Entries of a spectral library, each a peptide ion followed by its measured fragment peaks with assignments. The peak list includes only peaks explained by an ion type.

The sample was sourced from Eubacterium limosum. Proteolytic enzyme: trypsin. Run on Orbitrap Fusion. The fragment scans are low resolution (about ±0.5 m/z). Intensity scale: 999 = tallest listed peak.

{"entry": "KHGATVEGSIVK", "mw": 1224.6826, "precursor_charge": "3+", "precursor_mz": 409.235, "m_z": [266.26,297.84,307.77,341.37,362.13,390.95,394.29,395.45,403.35,495.22,503.28,504.28,540.60,614.37,632.30,633.40], "int": [318,353,105,96,332,914,485,98,999,182,802,205,220,101,840,194], "assignment": ["b2","b6^2","y6-H2O^2","y3-H2O","b7^2","b8^2","b4","b4 iso1","p-H2O^3","b5","y5","y5 iso1","b11^2 or y11-H2O^2","y6-H2O","y6","y6 iso1"]}
Confidence: 0.99

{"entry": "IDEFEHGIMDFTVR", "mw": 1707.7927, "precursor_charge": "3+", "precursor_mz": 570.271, "m_z": [201.13,229.17,375.30,384.86,471.42,522.48,523.34,538.51,594.29,603.02,634.29,637.40,638.37,676.57,732.05,741.09,768.43,769.37,798.62,828.45,941.41,942.46], "int": [36,104,75,82,67,146,50,56,116,65,21,202,66,221,157,999,162,60,769,30,80,34], "assignment": ["a2","b2","y3","y6^2","b8^2","y4","y4 iso1","y9^2","b10^2","y10^2","b5","y5","y5 iso1","y11^2","y12-H2O^2","y12^2","y6","y6 iso1","y13^2","b7","b8","b8 iso1"]}
Confidence: 0.99

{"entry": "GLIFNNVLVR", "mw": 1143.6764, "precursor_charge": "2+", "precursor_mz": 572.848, "m_z": [175.08,274.17,284.22,387.32,388.22,403.32,431.38,486.46,487.99,528.36,600.40,601.41,642.34,659.38,714.42,715.45,741.44,742.38,758.43,759.43,854.50,855.55,861.53,862.49,871.53,872.61,953.62,954.66,970.61,971.61,974.70,975.72], "int": [158,288,262,270,57,49,217,107,999,52,164,60,57,49,421,123,154,44,85,48,141,76,881,389,171,52,122,45,334,170,86,49], "assignment": ["y1","y2","b3","y3","y3 iso1","a4","b4 or y7^2","y4","y8^2","b5-NH3","y5","y5 iso1","b6-NH3","b6","y6","y6 iso1","b7-NH3","b7-NH3 iso1","b7","b7 iso1","b8-NH3","b8-NH3 iso1","y7","y7 iso1","b8","b8 iso1","b9-NH3","b9-NH3 iso1","b9","b9 iso1","y8","y8 iso1"]}
Confidence: 0.99

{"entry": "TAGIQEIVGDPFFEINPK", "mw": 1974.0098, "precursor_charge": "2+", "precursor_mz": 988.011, "m_z": [358.25,453.30,454.28,582.37,600.40,685.48,695.48,713.49,714.51,747.51,748.44,784.60,794.56,807.97,812.54,813.53,851.58,869.59,966.59,979.20,991.64,992.61,1106.68,1107.66,1163.68,1164.63,1228.67,1262.71,1263.70,1375.82,1504.81,1617.89,1618.84,1632.88,1633.85,1731.91,1732.92], "int": [67,24,24,85,101,31,145,151,25,55,35,28,200,25,244,52,104,84,58,29,112,52,292,107,999,376,39,574,243,217,160,137,75,55,23,139,77], "assignment": ["y3","b5-H2O","b5-NH3","b6-H2O or y5-H2O","b6 or y5","a7","b7-H2O","b7","b7 iso1","y6","y6 iso1","a8","b8-H2O","y14-H2O^2","b8","b8 iso1","b9-H2O","b9","b10-H2O","p-H2O^2","y8","y8 iso1","y9","y9 iso1","y10","y10 iso1","b12","y11","y11 iso1","y12 or b13","y13 or b14","b15","b15 iso1","y14","y14 iso1","b16","b16 iso1"]}
Confidence: 0.99